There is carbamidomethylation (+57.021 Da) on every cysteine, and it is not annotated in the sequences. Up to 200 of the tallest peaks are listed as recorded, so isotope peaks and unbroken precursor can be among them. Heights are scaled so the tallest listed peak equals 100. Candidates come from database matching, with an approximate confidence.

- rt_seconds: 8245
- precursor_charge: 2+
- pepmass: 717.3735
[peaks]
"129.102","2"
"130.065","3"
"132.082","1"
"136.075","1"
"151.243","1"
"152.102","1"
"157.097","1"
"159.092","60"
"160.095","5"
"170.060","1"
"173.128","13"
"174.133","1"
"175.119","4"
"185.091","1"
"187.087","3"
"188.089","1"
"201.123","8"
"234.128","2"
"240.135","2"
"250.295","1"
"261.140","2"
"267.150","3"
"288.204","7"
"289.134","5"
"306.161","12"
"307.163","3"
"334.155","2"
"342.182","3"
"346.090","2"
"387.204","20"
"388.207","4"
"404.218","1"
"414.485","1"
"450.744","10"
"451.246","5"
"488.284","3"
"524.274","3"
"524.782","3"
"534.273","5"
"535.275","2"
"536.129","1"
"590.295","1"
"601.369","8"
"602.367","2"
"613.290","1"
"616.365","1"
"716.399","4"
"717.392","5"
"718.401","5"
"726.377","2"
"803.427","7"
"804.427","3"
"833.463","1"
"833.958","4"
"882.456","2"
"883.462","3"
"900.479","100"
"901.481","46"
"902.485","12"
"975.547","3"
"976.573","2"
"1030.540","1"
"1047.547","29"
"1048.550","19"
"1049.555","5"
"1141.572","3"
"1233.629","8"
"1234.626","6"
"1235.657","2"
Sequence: SLWFPSDLAELR (99%)
PTMs: none
Molecular formula: C67H100N16O19
Monoisotopic mass: 1432.7351 Da
Precursor mass error: -1.8 ppm
Bonds covered: 8 of 11
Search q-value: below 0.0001
Organism: Homo sapiens
Observed mass: 1432.732 Da
Order not shown by the fragments: S1-L2, S6-D7, A9-E10
Labelled peaks:
int. PS-CO	157.097
imm(W)	159.092
imm(W) M+1	160.095
a2	173.128
a2 M+1	174.133
y1	175.119
int. PS	185.091
b2	201.123
y2	288.204
int. WF-CO	306.161
int. WF-CO M+1	307.163
int. WF	334.155
b3	387.204
b3 M+1	388.207
y8²⁺	450.744
y8²⁺ M+1	451.246
y4	488.284
y9²⁺	524.274
b4	534.273
b4 M+1	535.275
y5	601.369
y5 M+1	602.367
y7	803.427
y7 M+1	804.427
y8-NH3	883.462
y8	900.479
y8 M+1	901.481
y8 M+2	902.485
y9	1047.547
y9 M+1	1048.550
y9 M+2	1049.555
y10	1233.629
y10 M+1	1234.626

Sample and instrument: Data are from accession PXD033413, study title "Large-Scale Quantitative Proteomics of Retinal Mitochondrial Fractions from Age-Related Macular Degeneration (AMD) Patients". The sample was taken from Homo sapiens. Sample details: material: retinal pigment epithelium, organelle-enriched fraction; clinical group: no AMD (Minnesota Grading System stage 1). enzyme=trypsin. The measurements were made on Orbitrap Fusion Lumos.